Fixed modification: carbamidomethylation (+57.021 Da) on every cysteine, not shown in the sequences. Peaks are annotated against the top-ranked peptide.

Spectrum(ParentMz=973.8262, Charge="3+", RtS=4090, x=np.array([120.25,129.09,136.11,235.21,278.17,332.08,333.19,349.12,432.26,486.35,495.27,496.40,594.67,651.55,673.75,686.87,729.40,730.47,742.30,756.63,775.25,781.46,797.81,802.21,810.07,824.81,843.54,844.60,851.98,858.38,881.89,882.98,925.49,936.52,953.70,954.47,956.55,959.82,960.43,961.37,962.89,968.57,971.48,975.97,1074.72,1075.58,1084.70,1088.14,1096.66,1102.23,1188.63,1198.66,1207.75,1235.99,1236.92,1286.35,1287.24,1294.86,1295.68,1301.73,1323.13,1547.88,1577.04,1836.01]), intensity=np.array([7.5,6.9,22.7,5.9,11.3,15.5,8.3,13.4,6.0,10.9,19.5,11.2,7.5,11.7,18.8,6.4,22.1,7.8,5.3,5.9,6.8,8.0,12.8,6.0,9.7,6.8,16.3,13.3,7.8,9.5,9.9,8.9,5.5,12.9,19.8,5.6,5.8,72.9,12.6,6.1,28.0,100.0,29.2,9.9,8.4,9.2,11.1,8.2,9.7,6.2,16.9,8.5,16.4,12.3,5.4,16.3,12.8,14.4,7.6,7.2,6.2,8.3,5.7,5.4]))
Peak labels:
ion	m/z
y3	332.08
y4	495.27
y6	729.40
y7	843.54
y8	971.48
y8++	486.35
y9	1084.70
y10	1198.66
y13	1547.88
y14++	810.07
y22++	1235.99
y23++	1286.35
b2	278.17
b3	349.12
b10	1075.58
b11	1188.63
b12	1301.73
b12++	651.55
b13++	686.87
b17	1836.01
b23++	1294.86
b24++	1323.13
b25+++	925.49
y1-H2O	129.09
b4-H2O	432.26
imm(F)	120.25
imm(Y)	136.11
Proposed sequence: [+43.0058]-AYATGPDKDLLLASDFNIKNPHYGQK
Match probability: 0.70
Other possibilities: another sequence or form [0.30]
Observed mass: 2918.457 Da

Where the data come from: The sample was taken from Methylorubrum extorquens PA1. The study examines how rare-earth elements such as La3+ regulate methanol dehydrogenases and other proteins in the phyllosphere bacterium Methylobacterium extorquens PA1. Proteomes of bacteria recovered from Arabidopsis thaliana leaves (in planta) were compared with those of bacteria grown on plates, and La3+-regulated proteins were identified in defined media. The protease used was trypsin. Recorded with HCD fragmentation (instrument: Orbitrap Fusion). The fragment scans are low resolution (about ±0.5 m/z).